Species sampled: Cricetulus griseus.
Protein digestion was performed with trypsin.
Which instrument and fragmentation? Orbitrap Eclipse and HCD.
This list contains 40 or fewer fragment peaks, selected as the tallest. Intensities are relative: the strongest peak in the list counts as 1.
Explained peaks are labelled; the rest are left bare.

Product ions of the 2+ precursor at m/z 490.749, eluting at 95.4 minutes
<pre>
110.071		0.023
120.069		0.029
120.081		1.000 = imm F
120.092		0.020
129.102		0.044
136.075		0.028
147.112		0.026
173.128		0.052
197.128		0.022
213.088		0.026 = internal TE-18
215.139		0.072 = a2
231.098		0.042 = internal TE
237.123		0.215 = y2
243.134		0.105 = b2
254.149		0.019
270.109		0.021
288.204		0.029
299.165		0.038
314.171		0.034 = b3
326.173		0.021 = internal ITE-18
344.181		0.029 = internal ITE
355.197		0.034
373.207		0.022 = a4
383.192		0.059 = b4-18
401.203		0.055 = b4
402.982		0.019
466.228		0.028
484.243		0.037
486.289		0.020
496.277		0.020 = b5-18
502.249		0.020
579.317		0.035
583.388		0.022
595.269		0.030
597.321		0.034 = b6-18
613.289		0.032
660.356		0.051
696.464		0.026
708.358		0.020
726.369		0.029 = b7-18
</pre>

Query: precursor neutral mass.
Using (m/z − 1.00728) × 2, the mass is 979.483 Da.

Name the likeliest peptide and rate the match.
LEASITEFA
Conf.: 95%